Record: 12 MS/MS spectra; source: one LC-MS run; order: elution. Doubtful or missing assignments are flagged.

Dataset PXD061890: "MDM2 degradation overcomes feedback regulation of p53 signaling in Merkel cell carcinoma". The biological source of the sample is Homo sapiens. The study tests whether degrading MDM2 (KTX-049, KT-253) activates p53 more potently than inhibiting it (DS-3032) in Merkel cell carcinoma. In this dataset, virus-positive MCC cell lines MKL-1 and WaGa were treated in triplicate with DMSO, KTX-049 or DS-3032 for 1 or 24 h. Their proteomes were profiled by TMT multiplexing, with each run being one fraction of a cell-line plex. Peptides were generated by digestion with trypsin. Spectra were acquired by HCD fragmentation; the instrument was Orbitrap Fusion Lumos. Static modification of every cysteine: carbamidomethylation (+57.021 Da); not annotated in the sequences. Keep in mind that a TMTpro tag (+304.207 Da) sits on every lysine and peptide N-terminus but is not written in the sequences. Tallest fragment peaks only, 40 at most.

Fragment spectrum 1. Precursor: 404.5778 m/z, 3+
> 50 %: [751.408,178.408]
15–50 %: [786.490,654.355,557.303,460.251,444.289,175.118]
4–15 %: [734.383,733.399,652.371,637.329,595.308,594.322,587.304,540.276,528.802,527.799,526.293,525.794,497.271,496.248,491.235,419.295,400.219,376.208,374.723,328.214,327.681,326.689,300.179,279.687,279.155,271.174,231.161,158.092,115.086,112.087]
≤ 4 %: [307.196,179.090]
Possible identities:
- RPPPSPTR (confidence 0.65)
- RPPPPTSR (confidence 0.20)
Peak identities (first sequence): immonium R-NH3 = 112.087 | y1-NH3 = 158.092 | y1 = 175.118 | b1++ = 231.161 | b2-NH3++ = 271.174 | y5++ = 279.155 | b2++ = 279.687 | y6++ = 327.681 | b3++ = 328.214 | y7++ = 376.208 | y4 = 460.251 | y5-NH3 = 540.276 | y5 = 557.303 | y6-NH3 = 637.329 | y6 = 654.355 | y7-H2O = 733.399 | y7-NH3 = 734.383 | y7 = 751.408

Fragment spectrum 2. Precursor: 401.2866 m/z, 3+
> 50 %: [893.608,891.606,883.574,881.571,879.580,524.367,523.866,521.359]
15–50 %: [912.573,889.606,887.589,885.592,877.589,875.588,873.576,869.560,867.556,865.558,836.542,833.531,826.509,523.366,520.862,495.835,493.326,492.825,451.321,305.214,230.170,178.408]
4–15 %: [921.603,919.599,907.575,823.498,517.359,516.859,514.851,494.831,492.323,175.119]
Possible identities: no confident match

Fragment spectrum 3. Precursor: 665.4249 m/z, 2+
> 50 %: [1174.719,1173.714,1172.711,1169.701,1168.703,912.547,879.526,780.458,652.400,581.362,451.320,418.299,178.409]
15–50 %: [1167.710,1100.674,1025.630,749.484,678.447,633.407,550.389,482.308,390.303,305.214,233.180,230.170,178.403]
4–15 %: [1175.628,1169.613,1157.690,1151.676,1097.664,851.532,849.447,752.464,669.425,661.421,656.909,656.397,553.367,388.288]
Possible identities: unassigned

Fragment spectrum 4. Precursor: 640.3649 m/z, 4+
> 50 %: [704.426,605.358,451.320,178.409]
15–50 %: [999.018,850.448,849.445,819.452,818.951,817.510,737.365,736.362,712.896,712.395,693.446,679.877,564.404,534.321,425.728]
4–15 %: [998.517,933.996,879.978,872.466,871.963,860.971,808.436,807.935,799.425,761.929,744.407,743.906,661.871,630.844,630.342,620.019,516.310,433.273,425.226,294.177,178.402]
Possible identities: no peptide assigned

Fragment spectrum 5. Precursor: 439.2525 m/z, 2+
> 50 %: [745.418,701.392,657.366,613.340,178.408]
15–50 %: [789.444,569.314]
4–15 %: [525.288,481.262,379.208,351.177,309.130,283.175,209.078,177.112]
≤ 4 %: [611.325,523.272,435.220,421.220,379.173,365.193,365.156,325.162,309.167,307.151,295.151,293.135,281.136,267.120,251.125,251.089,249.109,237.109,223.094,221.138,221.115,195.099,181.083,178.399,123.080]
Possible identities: not identified

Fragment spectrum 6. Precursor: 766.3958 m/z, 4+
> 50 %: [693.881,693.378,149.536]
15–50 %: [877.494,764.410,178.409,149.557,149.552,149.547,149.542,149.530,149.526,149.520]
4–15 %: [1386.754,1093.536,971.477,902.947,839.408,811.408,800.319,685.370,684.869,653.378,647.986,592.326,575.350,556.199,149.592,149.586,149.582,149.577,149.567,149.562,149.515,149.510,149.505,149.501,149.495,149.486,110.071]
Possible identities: no peptide assigned
Seems to contain ions of: TADTAIPFHSTDDPPRPTFDSLLSR (4+), giving y5 = 575.350 | b3 = 592.326 | b4 = 693.378 | b5 = 764.410 | b6 = 877.494

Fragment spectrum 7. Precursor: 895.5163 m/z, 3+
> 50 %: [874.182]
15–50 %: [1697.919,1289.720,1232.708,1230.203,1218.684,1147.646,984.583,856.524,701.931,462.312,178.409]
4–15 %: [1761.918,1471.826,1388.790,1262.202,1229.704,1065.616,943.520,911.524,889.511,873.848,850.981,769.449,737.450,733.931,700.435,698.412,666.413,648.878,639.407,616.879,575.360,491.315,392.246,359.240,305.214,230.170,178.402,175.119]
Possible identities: no reliable match

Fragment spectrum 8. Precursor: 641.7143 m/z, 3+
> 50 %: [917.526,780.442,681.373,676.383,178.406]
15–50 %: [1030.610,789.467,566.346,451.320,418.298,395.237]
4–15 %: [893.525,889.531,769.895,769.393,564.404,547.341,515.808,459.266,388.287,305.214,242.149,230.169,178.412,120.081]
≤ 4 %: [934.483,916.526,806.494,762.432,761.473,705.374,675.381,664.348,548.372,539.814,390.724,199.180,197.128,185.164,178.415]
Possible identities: no confident match

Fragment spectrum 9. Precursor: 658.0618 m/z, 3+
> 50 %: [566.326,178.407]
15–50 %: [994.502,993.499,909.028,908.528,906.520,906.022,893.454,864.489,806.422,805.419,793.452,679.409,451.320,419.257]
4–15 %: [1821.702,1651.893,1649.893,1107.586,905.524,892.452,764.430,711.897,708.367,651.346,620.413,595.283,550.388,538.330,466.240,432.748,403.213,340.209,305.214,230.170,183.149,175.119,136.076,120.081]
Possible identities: none found

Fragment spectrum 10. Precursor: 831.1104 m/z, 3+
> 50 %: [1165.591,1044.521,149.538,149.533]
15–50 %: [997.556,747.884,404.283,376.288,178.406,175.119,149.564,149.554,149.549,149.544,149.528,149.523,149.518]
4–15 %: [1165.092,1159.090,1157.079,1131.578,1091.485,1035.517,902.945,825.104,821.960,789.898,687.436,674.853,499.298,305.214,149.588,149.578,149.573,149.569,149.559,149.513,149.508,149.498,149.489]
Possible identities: unidentified

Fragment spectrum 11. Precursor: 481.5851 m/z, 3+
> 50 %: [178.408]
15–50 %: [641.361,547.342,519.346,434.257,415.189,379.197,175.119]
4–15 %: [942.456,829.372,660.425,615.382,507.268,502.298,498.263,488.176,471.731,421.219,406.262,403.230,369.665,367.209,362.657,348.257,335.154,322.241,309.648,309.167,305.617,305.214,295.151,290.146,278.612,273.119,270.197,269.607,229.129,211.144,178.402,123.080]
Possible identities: no confident match

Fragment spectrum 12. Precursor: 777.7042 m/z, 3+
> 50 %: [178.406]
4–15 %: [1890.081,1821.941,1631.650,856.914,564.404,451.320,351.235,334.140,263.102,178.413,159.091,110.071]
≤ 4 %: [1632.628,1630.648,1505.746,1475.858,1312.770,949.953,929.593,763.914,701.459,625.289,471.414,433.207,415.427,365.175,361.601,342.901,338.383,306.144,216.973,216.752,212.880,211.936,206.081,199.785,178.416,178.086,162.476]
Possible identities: not identified